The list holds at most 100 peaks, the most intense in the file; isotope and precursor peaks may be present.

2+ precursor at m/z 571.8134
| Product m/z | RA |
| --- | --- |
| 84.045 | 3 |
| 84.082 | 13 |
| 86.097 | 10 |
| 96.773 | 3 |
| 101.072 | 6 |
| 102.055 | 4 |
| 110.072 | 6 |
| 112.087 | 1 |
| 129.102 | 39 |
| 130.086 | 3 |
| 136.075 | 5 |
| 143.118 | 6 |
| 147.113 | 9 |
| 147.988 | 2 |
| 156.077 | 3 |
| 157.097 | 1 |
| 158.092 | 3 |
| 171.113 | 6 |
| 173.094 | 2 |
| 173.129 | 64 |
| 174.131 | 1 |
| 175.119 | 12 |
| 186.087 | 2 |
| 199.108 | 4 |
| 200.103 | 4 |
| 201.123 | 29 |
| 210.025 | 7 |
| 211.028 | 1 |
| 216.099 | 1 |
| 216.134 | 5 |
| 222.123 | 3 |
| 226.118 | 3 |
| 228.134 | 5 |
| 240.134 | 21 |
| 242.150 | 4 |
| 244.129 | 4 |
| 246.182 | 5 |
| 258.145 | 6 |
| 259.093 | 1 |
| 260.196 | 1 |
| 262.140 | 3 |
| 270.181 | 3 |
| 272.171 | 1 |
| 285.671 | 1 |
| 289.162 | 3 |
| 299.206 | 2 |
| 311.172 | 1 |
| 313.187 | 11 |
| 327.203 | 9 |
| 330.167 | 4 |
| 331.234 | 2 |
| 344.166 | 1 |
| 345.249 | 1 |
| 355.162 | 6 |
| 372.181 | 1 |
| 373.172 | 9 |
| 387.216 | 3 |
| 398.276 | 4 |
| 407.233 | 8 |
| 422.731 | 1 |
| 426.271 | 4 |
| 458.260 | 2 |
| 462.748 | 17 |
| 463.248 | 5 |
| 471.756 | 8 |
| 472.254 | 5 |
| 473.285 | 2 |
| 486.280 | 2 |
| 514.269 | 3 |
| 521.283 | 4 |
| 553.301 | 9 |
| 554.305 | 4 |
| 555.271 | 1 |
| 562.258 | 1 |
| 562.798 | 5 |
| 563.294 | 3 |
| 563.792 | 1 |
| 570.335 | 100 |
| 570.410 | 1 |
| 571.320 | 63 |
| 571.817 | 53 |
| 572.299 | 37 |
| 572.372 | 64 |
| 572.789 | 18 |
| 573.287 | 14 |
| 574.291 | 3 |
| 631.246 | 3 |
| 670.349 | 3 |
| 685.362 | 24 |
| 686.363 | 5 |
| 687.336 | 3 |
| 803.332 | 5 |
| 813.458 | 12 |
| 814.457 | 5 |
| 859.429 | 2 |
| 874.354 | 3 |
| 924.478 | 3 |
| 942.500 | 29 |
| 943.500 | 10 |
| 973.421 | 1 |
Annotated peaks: Imm-E-18 84.045, Imm-K-17 84.082, Imm-L/I 86.097, Imm-E 102.055, Imm-R-17 112.087, y1-17 158.092, a2 173.129, a2 isotope 174.131, y1 175.119, b2 201.123, KD-28 internal 216.134, LN internal 228.134, EK-18 internal 240.134, KD internal 244.129, EK internal 258.145, y5(2+) 285.671, y2 289.162, b3 330.167, EKD-18 internal 355.162, EKD internal 373.172, y7(2+) 407.233, b4 458.260, y8-18(2+) 462.748, y8-18(2+) isotope 463.248, y8(2+) 471.756, y8(2+) isotope 472.254, y4 473.285, y9(2+) 521.283, y6 685.362, y6 isotope 686.363, y7 813.458, y7 isotope 814.457, y8 942.500, y8 isotope 943.500
Suggested sequence: TVEKDPALNR - 99%
Formula: C48H83N15O17 | Mass error: +2.7 ppm | Cleavages seen: 8 of 9 | Observed mass: 1141.612 Da | Order not fixed by the main ion series: A7-L8

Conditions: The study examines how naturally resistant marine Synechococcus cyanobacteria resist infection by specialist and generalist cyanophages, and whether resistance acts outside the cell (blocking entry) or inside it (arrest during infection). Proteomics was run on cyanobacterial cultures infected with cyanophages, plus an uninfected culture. The sample: organism: Synechococcus; treatment: cyanophage infection. Enzyme: trypsin. Fragmentation was carried out by HCD, with Q Exactive as the instrument.